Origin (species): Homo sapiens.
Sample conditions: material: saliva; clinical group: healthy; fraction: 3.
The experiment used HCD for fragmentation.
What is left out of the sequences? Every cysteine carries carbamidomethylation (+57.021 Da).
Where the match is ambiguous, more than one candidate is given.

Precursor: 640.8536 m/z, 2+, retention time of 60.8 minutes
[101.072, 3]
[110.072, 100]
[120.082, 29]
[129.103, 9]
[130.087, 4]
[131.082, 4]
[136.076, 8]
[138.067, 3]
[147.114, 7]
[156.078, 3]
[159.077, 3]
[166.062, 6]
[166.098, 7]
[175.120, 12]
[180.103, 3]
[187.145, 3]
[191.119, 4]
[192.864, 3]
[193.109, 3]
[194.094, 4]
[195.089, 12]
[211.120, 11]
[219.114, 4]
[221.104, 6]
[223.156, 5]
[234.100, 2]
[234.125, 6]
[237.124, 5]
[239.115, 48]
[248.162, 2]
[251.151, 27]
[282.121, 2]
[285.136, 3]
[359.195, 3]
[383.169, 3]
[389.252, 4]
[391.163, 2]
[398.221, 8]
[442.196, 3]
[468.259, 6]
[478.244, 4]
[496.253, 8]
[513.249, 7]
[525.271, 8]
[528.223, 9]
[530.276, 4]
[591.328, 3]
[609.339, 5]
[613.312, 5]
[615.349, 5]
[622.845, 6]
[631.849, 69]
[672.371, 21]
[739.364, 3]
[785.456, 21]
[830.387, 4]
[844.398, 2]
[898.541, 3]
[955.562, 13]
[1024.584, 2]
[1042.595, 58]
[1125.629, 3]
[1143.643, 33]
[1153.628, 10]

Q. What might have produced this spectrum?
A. HTSGILGPETLR (high)

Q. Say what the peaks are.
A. 110.072 -> imm(H), 631.849 -> precursor-H2O++, 1042.595 -> y10, 239.115 -> b2, 1143.643 -> y11, 785.456 -> y7, 672.371 -> y6, 955.562 -> y9, 175.120 -> y1, 211.120 -> a2, 496.253 -> b5, 221.104 -> b2-H2O, 468.259 -> a5, 609.339 -> b6, 615.349 -> y5, 389.252 -> y3, 478.244 -> b5-H2O, 898.541 -> y8, 359.195 -> internal-TSGI, 591.328 -> b6-H2O, 1125.629 -> y11-H2O, 383.169 -> b4, 1024.584 -> y10-H2O

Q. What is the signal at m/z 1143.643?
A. Peak at m/z 1143.643, assigned y11: the last 11 residues (TSGILGPETLR), charge 1+.

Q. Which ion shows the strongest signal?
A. The ion observed at m/z 110.072 is imm(H). It represents the immonium ion of histidine.

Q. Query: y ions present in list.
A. y1, y3, y5, y6, y7, y8, y9, y10 and y11.

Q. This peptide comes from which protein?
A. Epiplakin (EPPK1, P58107), residues 2723 to 2734.